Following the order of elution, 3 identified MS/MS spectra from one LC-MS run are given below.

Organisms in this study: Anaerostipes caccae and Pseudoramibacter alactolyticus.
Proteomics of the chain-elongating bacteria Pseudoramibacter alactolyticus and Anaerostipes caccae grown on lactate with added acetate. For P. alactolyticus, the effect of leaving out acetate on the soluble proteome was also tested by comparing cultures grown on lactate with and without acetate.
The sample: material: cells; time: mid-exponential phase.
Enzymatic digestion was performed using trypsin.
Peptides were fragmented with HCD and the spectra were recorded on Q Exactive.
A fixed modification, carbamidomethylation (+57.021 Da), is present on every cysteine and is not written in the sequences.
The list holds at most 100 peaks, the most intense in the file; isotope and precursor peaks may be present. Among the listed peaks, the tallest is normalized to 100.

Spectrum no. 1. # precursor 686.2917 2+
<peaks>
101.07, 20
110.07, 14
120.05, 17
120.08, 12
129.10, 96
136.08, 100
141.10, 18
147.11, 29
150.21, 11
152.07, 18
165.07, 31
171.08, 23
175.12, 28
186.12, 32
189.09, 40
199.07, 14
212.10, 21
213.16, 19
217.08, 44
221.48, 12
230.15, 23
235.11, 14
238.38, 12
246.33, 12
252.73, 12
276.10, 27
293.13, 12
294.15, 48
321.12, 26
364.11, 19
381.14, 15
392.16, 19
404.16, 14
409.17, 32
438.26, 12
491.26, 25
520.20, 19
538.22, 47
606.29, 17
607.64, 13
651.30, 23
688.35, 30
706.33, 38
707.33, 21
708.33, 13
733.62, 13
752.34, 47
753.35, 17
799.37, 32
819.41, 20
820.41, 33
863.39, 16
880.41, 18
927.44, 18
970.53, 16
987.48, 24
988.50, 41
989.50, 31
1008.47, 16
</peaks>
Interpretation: SEM(ox)QQTIEDM(ox)K
Estimated probability: 99%
What each peak is:
129.10	y1-18
294.15	y2
538.22	y4
752.34	y6
217.08	b2
189.09	a2
409.17	y3
688.35	y6-64
147.11	y1
230.15	y2-64
651.30	y5
101.07	immonium Q
364.11	b3
520.20	y4-18
880.41	y7
753.35	y6 iso1
1008.47	y8
199.07	b2-18

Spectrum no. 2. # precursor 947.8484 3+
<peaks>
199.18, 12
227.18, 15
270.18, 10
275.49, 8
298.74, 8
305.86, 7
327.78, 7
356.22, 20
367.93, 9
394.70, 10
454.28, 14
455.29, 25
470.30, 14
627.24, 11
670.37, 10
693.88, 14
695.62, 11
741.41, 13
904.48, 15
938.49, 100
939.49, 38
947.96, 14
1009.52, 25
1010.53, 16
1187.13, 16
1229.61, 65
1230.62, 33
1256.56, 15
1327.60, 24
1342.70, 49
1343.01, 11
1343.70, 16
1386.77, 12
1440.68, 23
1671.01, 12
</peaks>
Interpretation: VLKEAEAYKGPSLIIGYAPCINHGIK
Estimated probability: 90%
What each peak is:
938.49	y8
1229.61	y11
1342.70	y12
939.49	y8 iso1
1230.62	y11 iso1
1009.52	y9
1010.53	y9 iso1
1343.70	y12 iso1
227.18	internal LI
904.48	b8
454.28	y4
470.30	b4
693.88	b13^2+
741.41	b7
199.18	internal LI-28
1386.77	b13
670.37	b6

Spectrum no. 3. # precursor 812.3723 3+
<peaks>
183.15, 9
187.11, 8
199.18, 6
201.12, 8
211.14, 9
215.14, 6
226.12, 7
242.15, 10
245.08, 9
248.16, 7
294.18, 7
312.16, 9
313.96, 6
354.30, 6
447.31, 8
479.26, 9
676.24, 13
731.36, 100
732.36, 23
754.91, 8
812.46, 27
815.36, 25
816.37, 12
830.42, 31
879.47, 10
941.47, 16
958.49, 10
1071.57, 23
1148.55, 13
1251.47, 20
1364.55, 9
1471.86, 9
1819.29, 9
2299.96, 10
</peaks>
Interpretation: NCDSAQSLMDEILQVPQEETK
Estimated probability: 90%
What each peak is:
731.36	y6
830.42	y7
732.36	y6 iso1
1071.57	y9
1251.47	b11
941.47	y8-17
676.24	b6
242.15	internal LQ
958.49	y8
245.08	internal DE
1364.55	b12
201.12	internal SL
248.16	y2
226.12	internal PQ